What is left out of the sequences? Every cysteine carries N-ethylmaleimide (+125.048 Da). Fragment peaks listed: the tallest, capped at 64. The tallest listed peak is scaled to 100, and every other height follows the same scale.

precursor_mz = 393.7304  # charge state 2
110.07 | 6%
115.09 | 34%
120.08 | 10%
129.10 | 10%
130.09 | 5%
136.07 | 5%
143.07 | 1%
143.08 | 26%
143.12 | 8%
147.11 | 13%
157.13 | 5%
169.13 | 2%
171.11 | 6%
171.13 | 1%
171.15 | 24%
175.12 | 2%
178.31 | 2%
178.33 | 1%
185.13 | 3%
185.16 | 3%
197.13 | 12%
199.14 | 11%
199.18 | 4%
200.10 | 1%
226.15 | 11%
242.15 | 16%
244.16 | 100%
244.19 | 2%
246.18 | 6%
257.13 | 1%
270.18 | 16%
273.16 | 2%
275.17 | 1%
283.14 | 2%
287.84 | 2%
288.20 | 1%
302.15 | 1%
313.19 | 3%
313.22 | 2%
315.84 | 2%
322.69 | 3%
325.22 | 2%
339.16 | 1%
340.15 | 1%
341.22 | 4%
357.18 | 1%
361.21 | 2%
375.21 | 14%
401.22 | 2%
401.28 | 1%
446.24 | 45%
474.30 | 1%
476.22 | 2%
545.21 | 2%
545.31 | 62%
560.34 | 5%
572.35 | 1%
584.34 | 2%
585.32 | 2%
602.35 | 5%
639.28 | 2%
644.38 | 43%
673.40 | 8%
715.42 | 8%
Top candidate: AAVVAMPK
Confidence: very strong
Molecular formula: C35H63N9O9S
Measured neutral mass: 785.446 Da
Peak labels: 115.09 a2; 129.10 y1-H2O; 130.09 y1-NH3; 143.08 b2; 143.12 int AV-CO; 147.11 y1; 171.11 int AV; 171.15 int VV-CO; 199.14 int VV; 226.15 y2-H2O; 242.15 b3; 244.16 y2; 270.18 int AVV; 273.16 y5(2+); 302.15 int VAM; 313.22 a4; 322.69 y6(2+); 341.22 b4; 375.21 y3; 401.22 int VVAM; 446.24 y4; 545.31 y5; 644.38 y6; 715.42 y7

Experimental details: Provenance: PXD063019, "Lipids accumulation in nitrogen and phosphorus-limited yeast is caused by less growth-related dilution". Species listed for the study: Yarrowia lipolytica and Rhodotorula toruloides. Sample conditions: strain: IFO0880; material: cells; method: label-free data-dependent acquisition, Orbitrap Fusion Lumos. Digestion of the proteins employed trypsin. Precursor fragmentation: HCD.